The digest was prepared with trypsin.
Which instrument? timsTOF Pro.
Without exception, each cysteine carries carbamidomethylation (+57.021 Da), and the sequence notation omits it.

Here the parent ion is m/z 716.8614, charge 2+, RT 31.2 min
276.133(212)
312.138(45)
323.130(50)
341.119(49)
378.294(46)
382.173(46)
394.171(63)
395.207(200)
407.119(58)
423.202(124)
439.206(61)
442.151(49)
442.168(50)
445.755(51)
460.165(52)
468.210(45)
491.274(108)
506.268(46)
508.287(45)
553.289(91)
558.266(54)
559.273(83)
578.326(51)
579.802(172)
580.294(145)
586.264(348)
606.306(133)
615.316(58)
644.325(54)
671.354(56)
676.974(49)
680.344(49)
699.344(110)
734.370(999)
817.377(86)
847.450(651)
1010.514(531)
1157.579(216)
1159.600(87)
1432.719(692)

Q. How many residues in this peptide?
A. 13 residues in total.

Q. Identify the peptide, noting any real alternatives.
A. FGAFYIGADSEKK, almost certain

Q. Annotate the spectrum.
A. 734.370 is y7; 847.450 is y8; 1010.514 is y9; 586.264 is b5; 1157.579 is y10; 276.133 is b3; 395.207 is a4; 606.306 is y5; 423.202 is b4; 699.344 is b6; 491.274 is y4; 671.354 is a6; 558.266 is a5; 382.173 is internal AFY

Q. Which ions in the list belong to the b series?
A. b3, b4, b5 and b6.